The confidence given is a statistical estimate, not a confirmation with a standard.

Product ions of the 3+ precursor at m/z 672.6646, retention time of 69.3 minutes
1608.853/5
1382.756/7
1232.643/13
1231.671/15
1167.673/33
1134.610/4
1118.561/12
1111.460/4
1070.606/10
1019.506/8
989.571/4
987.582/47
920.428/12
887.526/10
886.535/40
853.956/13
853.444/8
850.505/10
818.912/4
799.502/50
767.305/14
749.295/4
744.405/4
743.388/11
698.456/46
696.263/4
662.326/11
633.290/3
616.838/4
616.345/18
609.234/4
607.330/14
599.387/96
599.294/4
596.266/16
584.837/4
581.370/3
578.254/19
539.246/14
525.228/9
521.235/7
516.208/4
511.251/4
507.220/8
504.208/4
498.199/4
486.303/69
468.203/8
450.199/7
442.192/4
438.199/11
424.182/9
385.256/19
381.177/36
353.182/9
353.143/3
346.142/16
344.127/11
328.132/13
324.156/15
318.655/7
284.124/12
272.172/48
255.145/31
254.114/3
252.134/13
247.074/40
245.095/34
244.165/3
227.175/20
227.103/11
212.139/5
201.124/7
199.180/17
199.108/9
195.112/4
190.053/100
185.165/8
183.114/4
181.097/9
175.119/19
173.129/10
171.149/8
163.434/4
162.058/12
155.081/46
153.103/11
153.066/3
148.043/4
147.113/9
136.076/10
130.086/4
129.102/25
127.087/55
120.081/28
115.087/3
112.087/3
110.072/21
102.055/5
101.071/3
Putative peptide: (+42.01)-M(+15.99)GPPEGSAPM(+15.99)TSTVITIPR
Match probability: 0.99
Next best: none
Elemental formula: C85H142N22O30S2
Calculated monoisotopic mass: 2014.9704 Da
Error: +0.8 ppm
Explained intensity: 69%
Neutral mass: 2014.972 Da
Peak assignments: 102.06 (immonium E); 112.09 (immonium R-17); 127.09 (internal GP-28); 155.08 (internal GP); 162.06 (a1); 173.13 (internal TV-28); 175.12 (y1); 183.11 (internal TV-18); 190.05 (b1); 195.11 (internal PP); 199.11 (internal PE-28); 201.12 (internal TV); 227.10 (internal PE); 245.10 (internal PM(+15.99)); 247.07 (b2); 252.13 (internal GPP); 255.15 (y2-17); 272.17 (y2); 284.12 (internal PEG); 324.16 (internal PPE); 328.13 (internal PM(+15.99)T-18); 344.13 (b3); 346.14 (internal PM(+15.99)T); 381.18 (internal GPPE); 385.26 (y3); 442.19 (internal PEGSA); 486.30 (y4); 539.25 (internal PPEGSA); 599.39 (y5); 607.33 (y11-18(2+)); 609.23 (b6-18); 616.35 (y11(2+)); 633.29 (internal PM(+15.99)TSTV); 696.26 (b7-18); 698.46 (y6); 767.31 (b8-18); 799.50 (y7); 886.54 (y8); 987.58 (y9); 1134.61 (y10); 1167.67 (y11-64); 1231.67 (y11); 1382.76 (y14-64); 1608.85 (y16-64)

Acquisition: This sample is of Sus scrofa domesticus origin. The sample: strain: primary endometrial cells; material: extracellular vesicles from cell culture medium; medium: DMEM without fetal bovine serum. Proteolysis was carried out with trypsin. These spectra were measured on Q Exactive.